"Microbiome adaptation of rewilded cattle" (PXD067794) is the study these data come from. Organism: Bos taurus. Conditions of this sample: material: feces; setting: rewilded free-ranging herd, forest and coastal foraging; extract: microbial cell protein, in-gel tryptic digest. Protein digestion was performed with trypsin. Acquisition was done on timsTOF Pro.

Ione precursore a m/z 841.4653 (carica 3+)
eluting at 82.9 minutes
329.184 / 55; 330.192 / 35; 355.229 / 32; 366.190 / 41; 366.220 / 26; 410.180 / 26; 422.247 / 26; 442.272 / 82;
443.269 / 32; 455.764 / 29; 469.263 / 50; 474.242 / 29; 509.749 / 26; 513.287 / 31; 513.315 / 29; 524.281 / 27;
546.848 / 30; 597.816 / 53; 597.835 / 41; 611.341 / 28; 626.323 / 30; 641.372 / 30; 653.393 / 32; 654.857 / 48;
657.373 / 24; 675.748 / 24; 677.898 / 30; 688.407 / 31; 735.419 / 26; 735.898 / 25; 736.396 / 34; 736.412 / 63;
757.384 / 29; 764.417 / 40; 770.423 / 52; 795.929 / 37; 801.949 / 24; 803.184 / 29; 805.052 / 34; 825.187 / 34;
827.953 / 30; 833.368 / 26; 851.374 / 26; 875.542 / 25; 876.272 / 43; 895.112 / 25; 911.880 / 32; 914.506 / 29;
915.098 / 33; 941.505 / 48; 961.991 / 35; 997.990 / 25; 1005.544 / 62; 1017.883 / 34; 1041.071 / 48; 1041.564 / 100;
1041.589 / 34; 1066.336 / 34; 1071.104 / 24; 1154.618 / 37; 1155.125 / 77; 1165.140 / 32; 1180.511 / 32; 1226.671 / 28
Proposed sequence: TLNLAQNLLAYLPEELFHPLGR
Certainty: 90%
Mods: none; Formula: C117H184N30O32; Calculated mass: 2521.3693 Da; Precursor mass error: +1.9 ppm; Intensity explained: 29%; Cleavages seen: 9 of 21; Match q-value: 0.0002; Protein match: Carboxypeptidase N subunit 2 (CPN2, A6QP30); Residues: 173-194; Precursor neutral mass: 2521.374 Da
Matched peaks: b18²⁺+i at 1041.564, b4 at 442.272, y20²⁺+i at 1155.125, y17²⁺ at 1005.544, b3 at 329.184, y10²⁺ at 597.816, y16²⁺ at 941.505, b18²⁺ at 1041.071, y20²⁺ at 1154.618, y12²⁺+i at 736.396, b6 at 641.372, y14²⁺ at 827.953, y12²⁺ at 735.898